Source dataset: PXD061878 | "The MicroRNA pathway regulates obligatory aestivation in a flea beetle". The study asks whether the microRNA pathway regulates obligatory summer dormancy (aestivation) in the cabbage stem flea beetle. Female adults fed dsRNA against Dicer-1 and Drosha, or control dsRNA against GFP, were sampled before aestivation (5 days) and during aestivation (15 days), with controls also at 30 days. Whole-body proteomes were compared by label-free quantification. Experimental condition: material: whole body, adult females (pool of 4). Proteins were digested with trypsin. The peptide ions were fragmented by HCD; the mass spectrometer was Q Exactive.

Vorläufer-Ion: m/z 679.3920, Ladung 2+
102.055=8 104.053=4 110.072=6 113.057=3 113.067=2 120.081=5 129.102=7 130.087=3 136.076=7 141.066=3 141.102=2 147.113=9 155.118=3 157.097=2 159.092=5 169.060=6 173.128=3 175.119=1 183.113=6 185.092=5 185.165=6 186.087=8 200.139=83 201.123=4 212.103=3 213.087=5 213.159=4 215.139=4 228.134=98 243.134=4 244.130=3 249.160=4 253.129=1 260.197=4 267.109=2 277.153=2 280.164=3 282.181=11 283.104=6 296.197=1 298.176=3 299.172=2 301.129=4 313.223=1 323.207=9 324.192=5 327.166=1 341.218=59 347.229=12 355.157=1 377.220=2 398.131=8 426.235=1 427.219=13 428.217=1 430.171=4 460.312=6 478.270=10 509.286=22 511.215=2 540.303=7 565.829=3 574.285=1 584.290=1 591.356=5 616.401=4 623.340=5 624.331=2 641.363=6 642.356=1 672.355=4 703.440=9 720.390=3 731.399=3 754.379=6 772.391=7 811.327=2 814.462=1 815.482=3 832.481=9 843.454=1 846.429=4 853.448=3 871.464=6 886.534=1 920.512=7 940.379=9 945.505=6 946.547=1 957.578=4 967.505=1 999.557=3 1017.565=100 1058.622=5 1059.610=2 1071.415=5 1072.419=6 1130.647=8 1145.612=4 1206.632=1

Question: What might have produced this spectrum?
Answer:
1. NLIPSLEITMVK, 0.99

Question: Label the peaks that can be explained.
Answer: 102.055 -> immonium E, 104.053 -> immonium M, 129.102 -> y_1-H2O, 130.087 -> y_1-NH3, 147.113 -> y_1, 157.097 -> internal-PS-CO, 173.128 -> internal-SL-CO, 183.113 -> internal-SL-H2O, 185.092 -> internal-PS, 200.139 -> a_2, 201.123 -> internal-SL, 215.139 -> internal-IT, 228.134 -> b_2, 243.134 -> internal-LE, 280.164 -> internal-IPS-H2O, 298.176 -> internal-IPS, 313.223 -> a_3, 323.207 -> b_3-H2O, 324.192 -> b_3-NH3, 341.218 -> b_3, 377.220 -> y_3, 427.219 -> internal-PSLE, 478.270 -> y_4, 509.286 -> y_9²⁺, 540.303 -> internal-PSLEI, 565.829 -> y_10²⁺, 591.356 -> y_5, 720.390 -> y_6, 920.512 -> y_8, 999.557 -> y_9-H2O, 1017.565 -> y_9, 1130.647 -> y_10

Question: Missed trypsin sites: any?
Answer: Zero.

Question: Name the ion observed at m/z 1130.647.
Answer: m/z: 1130.647 | Ion: y_10 | Description: the last 10 residues (IPSLEITMVK), charge 1+